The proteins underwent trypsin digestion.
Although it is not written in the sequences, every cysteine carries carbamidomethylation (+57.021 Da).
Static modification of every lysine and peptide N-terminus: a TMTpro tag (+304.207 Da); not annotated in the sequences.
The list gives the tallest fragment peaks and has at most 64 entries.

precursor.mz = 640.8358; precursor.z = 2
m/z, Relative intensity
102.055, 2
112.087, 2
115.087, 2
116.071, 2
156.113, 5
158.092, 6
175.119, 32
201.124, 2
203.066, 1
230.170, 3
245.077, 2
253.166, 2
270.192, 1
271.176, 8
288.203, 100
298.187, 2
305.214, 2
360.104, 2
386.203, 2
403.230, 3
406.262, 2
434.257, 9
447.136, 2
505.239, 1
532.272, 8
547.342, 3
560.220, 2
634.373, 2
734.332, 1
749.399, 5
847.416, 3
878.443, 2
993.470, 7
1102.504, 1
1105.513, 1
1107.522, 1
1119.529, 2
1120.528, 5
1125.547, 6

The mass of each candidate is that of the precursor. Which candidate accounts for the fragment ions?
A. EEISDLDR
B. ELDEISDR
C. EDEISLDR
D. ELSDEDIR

D
Matched fragment ions of the b and y series: 5 for A, 5 for B, 5 for C and 12 for D.

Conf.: 99%
Marked peaks: 175.12 (y1), 288.20 (y2), 403.23 (y3), 532.27 (y4), 734.33 (y6), 847.42 (y7), 434.26 (b1), 547.34 (b2), 634.37 (b3), 749.40 (b4), 878.44 (b5), 993.47 (b6), 158.09 (y1-NH3), 270.19 (y2-H2O), 271.18 (y2-NH3), 386.20 (y3-NH3), 406.26 (a1), 201.12 (int(LS)), 203.07 (int(SD)), 245.08 (int(DE)), 360.10 (int(DED)), 447.14 (int(SDED)), 102.06 (E immonium), 112.09 (R-NH3 immonium), 305.21 (whole tag)